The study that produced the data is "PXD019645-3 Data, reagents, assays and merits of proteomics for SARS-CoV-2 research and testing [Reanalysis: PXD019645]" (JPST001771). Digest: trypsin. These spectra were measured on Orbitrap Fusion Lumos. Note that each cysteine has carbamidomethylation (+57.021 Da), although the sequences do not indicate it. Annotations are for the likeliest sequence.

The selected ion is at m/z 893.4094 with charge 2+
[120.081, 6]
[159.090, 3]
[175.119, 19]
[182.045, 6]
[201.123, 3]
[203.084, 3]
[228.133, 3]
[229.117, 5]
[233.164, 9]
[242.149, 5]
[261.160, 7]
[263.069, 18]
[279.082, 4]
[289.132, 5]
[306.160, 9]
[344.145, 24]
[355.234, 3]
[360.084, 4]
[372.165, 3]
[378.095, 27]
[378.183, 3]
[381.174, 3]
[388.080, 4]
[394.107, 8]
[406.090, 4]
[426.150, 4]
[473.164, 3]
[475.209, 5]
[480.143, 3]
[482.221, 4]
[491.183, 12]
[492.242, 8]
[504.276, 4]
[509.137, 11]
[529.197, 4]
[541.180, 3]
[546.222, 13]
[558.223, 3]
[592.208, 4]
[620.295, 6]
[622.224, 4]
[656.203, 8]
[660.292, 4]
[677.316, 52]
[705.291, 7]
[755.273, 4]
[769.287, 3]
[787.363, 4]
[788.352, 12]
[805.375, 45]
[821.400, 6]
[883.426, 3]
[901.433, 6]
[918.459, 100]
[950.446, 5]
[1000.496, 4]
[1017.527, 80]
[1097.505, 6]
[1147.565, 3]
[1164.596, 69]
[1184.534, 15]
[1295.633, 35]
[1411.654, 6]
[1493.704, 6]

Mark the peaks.
y1: 175.119
y2: 306.160
y3: 492.242
y4: 620.295
y5: 677.316
y6: 805.375
y7: 918.459
y8: 1017.527
y9: 1164.596
y10: 1295.633
b2: 229.117
b3: 344.145
b4: 491.183
b5: 622.224
b6: 769.287
y2-17: 289.132
y3-17: 475.209
y5-17: 660.292
y6-17: 788.352
y7-17: 901.433
y8-17: 1000.496
y9-17: 1147.565
y12-64: 1493.704
b4-18: 473.164
b5-64: 558.223
b6-64: 705.291
a2: 201.123
int. LQ: 242.149
int. DM(ox): 263.069
int. M(ox)M: 279.082
int. GQW: 372.165
int. DDM(ox): 378.095
int. MFV: 378.183
int. DM(ox)M: 394.107
int. M(ox)MF: 426.150
int. DDM(ox)M: 509.137
int. DM(ox)MF: 541.180
F immonium: 120.081
W immonium: 159.090

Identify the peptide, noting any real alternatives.
IDDM(ox)MFVLQGQWMR (99%)

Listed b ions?
b2, b3, b4, b5 and b6.